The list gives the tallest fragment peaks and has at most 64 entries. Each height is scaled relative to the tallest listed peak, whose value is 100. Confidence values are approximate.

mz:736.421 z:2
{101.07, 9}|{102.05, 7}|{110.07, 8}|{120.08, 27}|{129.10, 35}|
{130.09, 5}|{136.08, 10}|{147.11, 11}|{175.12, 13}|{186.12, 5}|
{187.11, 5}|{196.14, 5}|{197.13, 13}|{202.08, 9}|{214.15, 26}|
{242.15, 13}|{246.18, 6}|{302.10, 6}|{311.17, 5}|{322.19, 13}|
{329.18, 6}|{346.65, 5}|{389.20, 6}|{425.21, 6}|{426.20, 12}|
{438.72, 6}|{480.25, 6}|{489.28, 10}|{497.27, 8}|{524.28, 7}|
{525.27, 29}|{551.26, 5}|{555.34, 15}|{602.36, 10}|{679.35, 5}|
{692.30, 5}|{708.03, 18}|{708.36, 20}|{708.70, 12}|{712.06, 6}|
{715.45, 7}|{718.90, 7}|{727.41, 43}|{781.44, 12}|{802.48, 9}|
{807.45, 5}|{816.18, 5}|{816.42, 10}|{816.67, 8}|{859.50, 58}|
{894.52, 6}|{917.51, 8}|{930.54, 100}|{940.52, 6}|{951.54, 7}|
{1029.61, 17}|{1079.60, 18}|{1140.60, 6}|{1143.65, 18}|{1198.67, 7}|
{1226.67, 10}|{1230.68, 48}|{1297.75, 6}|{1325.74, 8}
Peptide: QLSNVAGSLLNLSR
Confidence in the match: highly likely
Other candidates: n/a
Formula: C62H110N20O21 | Calculated mass: 1470.8154 Da | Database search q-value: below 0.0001 | Measured neutral mass: 1470.827 Da | Order taken from the database: Q1-L2, N11-S13
Assignments:
mz,ion
175.12,y1
489.28,y4
602.36,y5
715.45,y6
802.48,y7
859.50,y8
930.54,y9
1029.61,y10
1143.65,y11
1230.68,y12
242.15,b2
329.18,b3
1325.74,y13-H2O
311.17,b3-H2O
425.21,b4-H2O
426.20,b4-NH3
524.28,b5-H2O
525.27,b5-NH3
1079.60,b11-H2O
101.07,a1
214.15,a2
727.41,precursor-H2O++
202.08,internal SN
Likely co-fragmented peptide: RIWVPELGQFVK, 2+, precursor 736.43. Ions: y1 147.11, y2 246.18, b4 555.34, b6 781.44, b7 894.52, y8 917.51, b8 951.54, b10 1226.67

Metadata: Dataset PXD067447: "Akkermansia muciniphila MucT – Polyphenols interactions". Sample from Akkermansia muciniphila ATCC BAA-835. Sample details: strain: MucT (ATCC BAA-835); material: cells; medium: basal medium; treatment: vehicle control; time: 21 h. The protein sample was treated with trypsin for digestion. Spectra from Orbitrap Exploris 480, fragmentation method HCD.